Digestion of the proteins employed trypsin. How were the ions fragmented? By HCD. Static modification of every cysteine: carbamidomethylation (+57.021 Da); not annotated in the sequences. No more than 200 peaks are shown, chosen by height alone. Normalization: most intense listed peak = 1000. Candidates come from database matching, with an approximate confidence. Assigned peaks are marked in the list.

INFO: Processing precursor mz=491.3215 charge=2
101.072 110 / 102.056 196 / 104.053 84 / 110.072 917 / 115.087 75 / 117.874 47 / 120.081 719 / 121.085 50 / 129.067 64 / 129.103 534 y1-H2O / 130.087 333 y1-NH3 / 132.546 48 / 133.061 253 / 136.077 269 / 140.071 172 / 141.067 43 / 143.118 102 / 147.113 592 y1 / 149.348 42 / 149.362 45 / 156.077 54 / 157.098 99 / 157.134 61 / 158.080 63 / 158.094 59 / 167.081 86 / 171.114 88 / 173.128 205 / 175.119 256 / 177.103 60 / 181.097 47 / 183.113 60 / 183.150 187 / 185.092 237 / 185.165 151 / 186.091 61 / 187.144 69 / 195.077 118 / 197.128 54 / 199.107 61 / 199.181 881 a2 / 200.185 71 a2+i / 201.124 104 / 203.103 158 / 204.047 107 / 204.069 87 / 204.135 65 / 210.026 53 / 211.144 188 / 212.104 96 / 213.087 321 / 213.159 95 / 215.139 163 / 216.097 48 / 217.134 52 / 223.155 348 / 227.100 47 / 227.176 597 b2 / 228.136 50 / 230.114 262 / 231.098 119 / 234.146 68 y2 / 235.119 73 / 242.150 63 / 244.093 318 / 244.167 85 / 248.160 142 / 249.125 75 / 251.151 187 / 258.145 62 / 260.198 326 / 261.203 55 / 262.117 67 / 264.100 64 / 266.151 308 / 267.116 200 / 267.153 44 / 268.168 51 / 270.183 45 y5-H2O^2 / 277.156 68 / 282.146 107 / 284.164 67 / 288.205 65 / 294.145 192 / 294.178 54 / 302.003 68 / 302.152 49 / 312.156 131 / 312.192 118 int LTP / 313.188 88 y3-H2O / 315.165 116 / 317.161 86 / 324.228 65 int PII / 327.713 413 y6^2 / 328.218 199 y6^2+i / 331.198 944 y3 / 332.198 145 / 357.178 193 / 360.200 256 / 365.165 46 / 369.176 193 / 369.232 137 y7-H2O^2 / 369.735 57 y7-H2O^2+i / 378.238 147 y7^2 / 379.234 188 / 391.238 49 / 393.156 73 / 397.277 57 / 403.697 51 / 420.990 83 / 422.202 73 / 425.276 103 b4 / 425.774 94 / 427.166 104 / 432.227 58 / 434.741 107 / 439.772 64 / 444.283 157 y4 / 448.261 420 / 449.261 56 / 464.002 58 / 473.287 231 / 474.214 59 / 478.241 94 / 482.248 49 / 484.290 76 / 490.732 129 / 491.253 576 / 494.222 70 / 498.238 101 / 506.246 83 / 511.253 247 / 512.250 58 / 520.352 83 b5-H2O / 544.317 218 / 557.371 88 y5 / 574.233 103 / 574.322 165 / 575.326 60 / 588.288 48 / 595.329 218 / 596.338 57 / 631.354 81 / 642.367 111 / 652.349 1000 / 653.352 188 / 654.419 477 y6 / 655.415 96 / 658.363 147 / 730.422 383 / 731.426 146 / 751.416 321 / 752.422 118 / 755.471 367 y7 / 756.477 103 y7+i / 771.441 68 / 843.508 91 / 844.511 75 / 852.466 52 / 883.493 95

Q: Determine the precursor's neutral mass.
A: Take the m/z, subtract 1.00728, multiply what remains by 2, and you get 980.628 Da.

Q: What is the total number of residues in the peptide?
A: Its length is 9 residues.

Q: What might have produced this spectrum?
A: LLTPIIPSK, 0.99